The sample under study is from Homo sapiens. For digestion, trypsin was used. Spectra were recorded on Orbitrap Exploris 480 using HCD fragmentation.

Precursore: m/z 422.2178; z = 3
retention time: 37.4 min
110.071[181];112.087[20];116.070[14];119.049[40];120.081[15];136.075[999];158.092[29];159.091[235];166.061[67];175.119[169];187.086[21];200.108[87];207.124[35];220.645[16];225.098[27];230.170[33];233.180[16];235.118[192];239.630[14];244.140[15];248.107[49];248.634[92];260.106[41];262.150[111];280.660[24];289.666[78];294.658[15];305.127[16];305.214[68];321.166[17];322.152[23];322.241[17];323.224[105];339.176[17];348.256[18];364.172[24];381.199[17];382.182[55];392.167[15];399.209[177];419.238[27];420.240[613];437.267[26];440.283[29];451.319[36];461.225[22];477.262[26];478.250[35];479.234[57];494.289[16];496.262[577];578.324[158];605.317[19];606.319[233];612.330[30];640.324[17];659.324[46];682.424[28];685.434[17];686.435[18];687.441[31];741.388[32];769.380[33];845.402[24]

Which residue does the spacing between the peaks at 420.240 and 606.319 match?
Peak-to-peak difference 186.079; matches tryptophan (W), residue mass 186.079.

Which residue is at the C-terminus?
R = arginine.

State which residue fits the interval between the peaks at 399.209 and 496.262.
They sit 97.053 apart, and that matches proline (P) (residue mass 97.053).

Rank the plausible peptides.
1) [+304.2071]-DWYPHSR: 99%

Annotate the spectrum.
136.075 imm(Y) | 420.240 b1 | 496.262 y4 | 159.091 imm(W) | 606.319 b2 | 235.118 internal PH | 110.071 imm(H) | 399.209 y3 | 175.119 y1 | 578.324 a2 | 262.150 y2 | 248.634 y4 2+ | 200.108 y3 2+ | 305.214 cleaved tag | 479.234 y4-NH3 | 382.182 y3-NH3 | 659.324 y5 | 207.124 internal PH-CO | 478.250 y4-H2O | 769.380 b3 | 741.388 a3 | 158.092 y1-NH3 | 225.098 internal HS | 845.402 y6 | 322.152 internal PHS | 112.087 imm(R-NH3) | 381.199 y3-H2O | 244.140 y2-H2O | 239.630 y4-H2O 2+

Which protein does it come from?
Heat shock protein beta-1 (HSPB1, P04792), residues 21 to 27.